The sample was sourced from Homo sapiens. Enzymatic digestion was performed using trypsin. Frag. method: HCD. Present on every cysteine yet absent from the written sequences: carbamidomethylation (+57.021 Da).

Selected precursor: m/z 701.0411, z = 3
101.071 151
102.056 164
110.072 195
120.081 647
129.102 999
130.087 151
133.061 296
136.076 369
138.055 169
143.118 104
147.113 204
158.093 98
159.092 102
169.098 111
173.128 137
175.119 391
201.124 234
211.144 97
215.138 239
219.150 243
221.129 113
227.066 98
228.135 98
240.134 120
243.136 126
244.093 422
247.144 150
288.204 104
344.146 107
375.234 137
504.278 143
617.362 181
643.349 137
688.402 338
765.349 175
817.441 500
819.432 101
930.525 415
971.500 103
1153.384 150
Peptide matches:
1. DQVNKDLTEKLEALESLR, probability 99%
Monoisotopic mass: 2100.1063 Da
Precursor mass error: -2.3 ppm
Explained intensity: 36%
Backbone bonds with an ion: 9 of 17
Measured neutral mass: 2100.101 Da
Stretches of unproven order: D1-Q2, V3-K10
Fragment assignments:
101.071 151 Q immonium
102.056 164 E immonium
110.072 195 ?
120.081 647 ?
129.102 999 ?
130.087 151 ?
133.061 296 ?
136.076 369 ?
138.055 169 ?
143.118 104 ?
147.113 204 ?
158.093 98 y1-NH3
159.092 102 ?
169.098 111 ?
173.128 137 ?
175.119 391 y1
201.124 234 ?
211.144 97 ?
215.138 239 ?
219.150 243 ?
221.129 113 ?
227.066 98 b2-NH3
228.135 98 ?
240.134 120 ?
243.136 126 ?
244.093 422 b2
247.144 150 ?
288.204 104 y2
344.146 107 ?
375.234 137 y3
504.278 143 y4
617.362 181 y5
643.349 137 ?
688.402 338 y6
765.349 175 ?
817.441 500 y7
819.432 101 ?
930.525 415 y8
971.500 103 ?
1153.384 150 ?